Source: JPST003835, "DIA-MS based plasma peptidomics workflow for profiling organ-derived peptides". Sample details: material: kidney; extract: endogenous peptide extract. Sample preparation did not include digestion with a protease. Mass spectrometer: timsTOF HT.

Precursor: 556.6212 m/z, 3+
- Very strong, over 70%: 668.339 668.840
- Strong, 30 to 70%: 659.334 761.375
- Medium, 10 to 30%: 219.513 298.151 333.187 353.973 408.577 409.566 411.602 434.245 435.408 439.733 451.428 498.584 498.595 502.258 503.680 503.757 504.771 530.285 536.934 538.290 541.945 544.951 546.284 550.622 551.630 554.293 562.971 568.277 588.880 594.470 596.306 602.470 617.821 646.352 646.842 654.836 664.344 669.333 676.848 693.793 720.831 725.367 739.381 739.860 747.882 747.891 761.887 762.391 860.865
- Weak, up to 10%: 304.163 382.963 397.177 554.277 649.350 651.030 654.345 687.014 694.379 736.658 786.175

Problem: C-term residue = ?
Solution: K = lysine.

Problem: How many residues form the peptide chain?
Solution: Its length is 13 residues.

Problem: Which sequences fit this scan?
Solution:
1. (pyro)-QRELRPNEEVTWK (secure, 99%)

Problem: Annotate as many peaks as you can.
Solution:
| m/z | ion |
|---|---|
| 333.187 | y2 |
| 397.177 | b3 |
| 434.245 | y3 |
| 503.757 | b8²⁺ |
| 550.622 | parent-H2O³⁺ |
| 568.277 | b9²⁺ |
| 617.821 | b10²⁺ |
| 649.350 | b5-NH3 |
| 659.334 | b11-H2O²⁺ |
| 668.339 | b11²⁺ |
| 668.840 | b11²⁺ isotope |
| 761.375 | b12²⁺ |

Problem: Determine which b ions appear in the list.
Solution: b3, b8, b9, b10, b11 and b12.

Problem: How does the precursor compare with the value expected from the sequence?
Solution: By calculation the m/z is 556.6215, which means an error of -0.6 ppm.

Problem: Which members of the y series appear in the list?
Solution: y2 and y3.

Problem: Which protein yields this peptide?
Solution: NADH dehydrogenase [ubiquinone] 1 beta subcomplex subunit 1 (Ndufb1, P0DN34), residues 45 to 57.